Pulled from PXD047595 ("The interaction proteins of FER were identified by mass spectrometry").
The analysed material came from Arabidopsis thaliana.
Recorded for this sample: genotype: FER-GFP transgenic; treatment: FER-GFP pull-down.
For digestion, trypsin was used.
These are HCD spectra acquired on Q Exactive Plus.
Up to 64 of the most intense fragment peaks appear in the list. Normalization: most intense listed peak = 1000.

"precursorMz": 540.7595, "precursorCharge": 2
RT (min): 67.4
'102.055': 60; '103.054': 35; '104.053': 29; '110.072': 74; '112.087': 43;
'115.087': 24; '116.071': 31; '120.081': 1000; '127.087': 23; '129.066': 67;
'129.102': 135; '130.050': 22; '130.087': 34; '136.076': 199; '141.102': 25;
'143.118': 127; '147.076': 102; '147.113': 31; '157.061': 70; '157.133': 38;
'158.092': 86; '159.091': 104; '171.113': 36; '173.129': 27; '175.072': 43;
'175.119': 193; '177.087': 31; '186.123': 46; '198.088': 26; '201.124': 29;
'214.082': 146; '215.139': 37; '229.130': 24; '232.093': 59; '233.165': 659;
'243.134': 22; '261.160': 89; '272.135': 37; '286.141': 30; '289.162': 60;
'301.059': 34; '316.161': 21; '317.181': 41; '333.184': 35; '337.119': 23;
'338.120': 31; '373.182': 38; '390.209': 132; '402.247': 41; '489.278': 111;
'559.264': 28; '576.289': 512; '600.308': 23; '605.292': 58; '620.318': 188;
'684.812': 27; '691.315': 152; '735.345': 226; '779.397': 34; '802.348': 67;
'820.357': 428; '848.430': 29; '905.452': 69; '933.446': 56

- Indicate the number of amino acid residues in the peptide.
  Residues: 9.

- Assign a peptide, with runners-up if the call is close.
  FIEDWGSAR - 99%

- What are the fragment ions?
  y1 +R (175.119) | y3 +SA (333.184) | y5 +WG (576.289) | y7 +ED (820.357) | y8 +I (933.446) | b2 +FI (261.160) | b3 +E (390.209) | b5 +DW (691.315) | y1-NH3 (158.092) | y2-NH3 (229.130) | y3-NH3 (316.161) | y4-NH3 (373.182) | y5-NH3 (559.264) | y7-H2O (802.348) | a2 (233.165) | internal IE-CO (215.139) | internal IE (243.134) | immonium E (102.055) | immonium R-NH3 (112.087) | immonium F (120.081) | immonium W (159.091)
Probably mixed in: SSGIDMSIGGR (2+, m/z 540.26): b2 (175.072) | b3 (232.093) | y3 (289.162) | y4 (402.247) | y5 (489.278) | y6 (620.318) | y7 (735.345) | y8 (848.430) | y9 (905.452)